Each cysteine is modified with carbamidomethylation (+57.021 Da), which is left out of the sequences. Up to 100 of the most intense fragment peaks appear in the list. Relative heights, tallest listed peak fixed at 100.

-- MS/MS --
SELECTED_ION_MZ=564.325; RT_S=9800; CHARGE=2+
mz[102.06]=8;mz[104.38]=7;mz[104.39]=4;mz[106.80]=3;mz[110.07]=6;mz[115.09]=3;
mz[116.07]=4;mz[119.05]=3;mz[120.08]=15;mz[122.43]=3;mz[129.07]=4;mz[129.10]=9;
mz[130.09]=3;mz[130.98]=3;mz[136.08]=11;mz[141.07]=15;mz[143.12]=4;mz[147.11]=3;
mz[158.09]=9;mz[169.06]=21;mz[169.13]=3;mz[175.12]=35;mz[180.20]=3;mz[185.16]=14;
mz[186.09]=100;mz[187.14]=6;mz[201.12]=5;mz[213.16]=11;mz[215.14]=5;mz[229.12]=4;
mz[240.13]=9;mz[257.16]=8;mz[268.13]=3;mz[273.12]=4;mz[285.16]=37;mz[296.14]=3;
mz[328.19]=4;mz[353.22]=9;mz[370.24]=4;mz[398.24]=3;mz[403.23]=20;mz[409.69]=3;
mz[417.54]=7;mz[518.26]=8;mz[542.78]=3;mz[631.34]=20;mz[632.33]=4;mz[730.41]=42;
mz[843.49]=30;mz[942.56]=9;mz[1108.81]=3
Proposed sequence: ANVIVLDLDR (almost certain, 99%)
Mods: none
Formula: C49H86N14O16
Monoisotopic mass: 1126.6346 Da
Bond coverage: 7 of 9
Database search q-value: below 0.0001
Protein: Adenylosuccinate lyase (purB, A0ABR4RCY5)
Location: 267-276
Protein's organism: Bordetella bronchiseptica
Peak annotations:
175.12 y1
403.23 y3
518.26 y4
631.34 y5
730.41 y6
843.49 y7
942.56 y8
186.09 b2
285.16 b3
398.24 b4
273.12 y2-17
169.06 b2-17
268.13 b3-17
158.09 a2
257.16 a3
370.24 a4
185.16 VI-28 internal
201.12 LD-28 internal
213.16 VI internal
229.12 LD internal
328.19 VLD internal

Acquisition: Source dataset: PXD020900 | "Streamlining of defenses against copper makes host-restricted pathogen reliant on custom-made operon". The sample was sourced from Bordetella bronchiseptica. Conditions of this sample: material: cells; medium: Stainer-Scholte medium. Proteins were digested with trypsin. Measured on Q Exactive.